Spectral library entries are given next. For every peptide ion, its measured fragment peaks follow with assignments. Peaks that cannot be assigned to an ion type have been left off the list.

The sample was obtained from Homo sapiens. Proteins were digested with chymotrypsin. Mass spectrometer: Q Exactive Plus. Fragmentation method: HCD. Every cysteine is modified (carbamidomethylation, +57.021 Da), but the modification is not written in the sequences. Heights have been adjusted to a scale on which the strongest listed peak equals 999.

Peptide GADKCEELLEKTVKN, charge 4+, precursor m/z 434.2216
101.071 (999) (a2)
102.055 (243) (Imm-E)
129.066 (495) (b2)
133.061 (535) (y1)
244.128 (174) (y2-NH3)
261.155 (220) (y2)
461.273 (156) (y4)
535.942 (195) (y13^3)
589.369 (163) (y5)
681.847 (153) (y11^2)
718.407 (207) (y6)
831.489 (132) (y7)
Confidence in the match: firm, 99%

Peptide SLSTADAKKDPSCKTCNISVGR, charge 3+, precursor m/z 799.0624
173.128 (370) (a2)
201.123 (200) (b2)
232.140 (34) (y2)
288.155 (55) (b3)
371.189 (33) (b4-H2O)
418.241 (95) (y4)
517.771 (39) (y9^2)
531.323 (41) (y5)
641.304 (44) (y11^2)
680.826 (33) (y12-H2O^2)
681.321 (44) (b13^2)
689.831 (999) (y12^2)
703.345 (88) (y19^3)
732.353 (234) (y20^3)
745.368 (66) (b14^2)
745.870 (67) (b14^2+i)
747.340 (46) (y13^2)
770.048 (42) (y21^3)
787.383 (64) (y7-H2O)
793.058 (119) (parent-H2O^3)
805.396 (102) (y7)
811.389 (65) (y14^2)
875.433 (53) (y15^2)
902.490 (35) (b9)
906.445 (210) (y8)
910.961 (134) (y16^2)
968.468 (165) (y17^2)
999.508 (51) (b10-H2O)
1003.985 (110) (y18^2)
1017.521 (415) (b10)
1034.529 (45) (y9)
1054.515 (128) (y19^2)
1089.514 (45) (y20-NH3^2)
1098.029 (290) (y20^2)
1378.650 (91) (y12)
Confidence in the match: firm, 99%

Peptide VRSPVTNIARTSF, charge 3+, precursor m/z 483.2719
120.081 (385) (b2-NH3^2)
166.086 (292) (y1)
216.098 (97) (int. TN)
220.634 (56) (b4^2)
239.150 (56) (b2-NH3)
284.160 (43) (int. SPV)
320.692 (91) (b6^2)
343.208 (127) (b3)
510.265 (180) (y4)
511.335 (155) (a5)
539.329 (434) (b5)
581.303 (999) (y5)
622.368 (95) (b6-H2O)
633.355 (57) (b12-NH3^2)
640.378 (107) (b6)
694.386 (263) (y6)
754.419 (439) (b7)
791.398 (91) (y7-NH3)
808.428 (255) (y7)
892.452 (129) (y8-NH3)
909.476 (99) (y8)
Confidence in the match: firm, 99%